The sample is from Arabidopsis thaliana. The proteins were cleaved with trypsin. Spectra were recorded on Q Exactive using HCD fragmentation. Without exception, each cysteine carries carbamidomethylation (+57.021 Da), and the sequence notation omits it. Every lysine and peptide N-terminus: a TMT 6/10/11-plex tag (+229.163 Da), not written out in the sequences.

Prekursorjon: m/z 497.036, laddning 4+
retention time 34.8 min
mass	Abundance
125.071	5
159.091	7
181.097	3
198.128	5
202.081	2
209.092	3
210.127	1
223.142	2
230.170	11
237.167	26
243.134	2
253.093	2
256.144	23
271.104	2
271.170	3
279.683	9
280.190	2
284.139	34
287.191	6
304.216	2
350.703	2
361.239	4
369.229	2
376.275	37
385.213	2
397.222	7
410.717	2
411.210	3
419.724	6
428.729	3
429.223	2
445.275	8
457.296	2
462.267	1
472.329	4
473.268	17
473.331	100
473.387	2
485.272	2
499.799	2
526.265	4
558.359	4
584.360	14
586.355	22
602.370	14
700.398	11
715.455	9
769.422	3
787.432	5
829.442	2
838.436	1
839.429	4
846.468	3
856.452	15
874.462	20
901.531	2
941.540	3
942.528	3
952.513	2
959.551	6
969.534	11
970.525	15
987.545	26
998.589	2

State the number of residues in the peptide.
13 residues in total.

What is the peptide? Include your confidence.
1. GWLNSSLPWIEPK (99%)

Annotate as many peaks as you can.
imm. W = 159.091 | int NS = 202.081 | whole tag = 230.170 | y2^2 = 237.167 | int IE = 243.134 | int PW-CO = 256.144 | int PW = 284.139 | b1 = 287.191 | y10^4 = 350.703 | y1 = 376.275 | int LPW = 397.222 | a2 = 445.275 | b2 = 473.268 | y2 = 473.331 | y6^2 = 499.799 | int PWIE = 526.265 | a3 = 558.359 | y3-H2O = 584.360 | b3 = 586.355 | y3 = 602.370 | b4 = 700.398 | y4 = 715.455 | b5-H2O = 769.422 | b5 = 787.432 | a6 = 846.468 | b6-H2O = 856.452 | b6 = 874.462 | y5 = 901.531 | a7 = 959.551 | b7-H2O = 969.534 | b7-NH3 = 970.525 | b7 = 987.545 | y6 = 998.589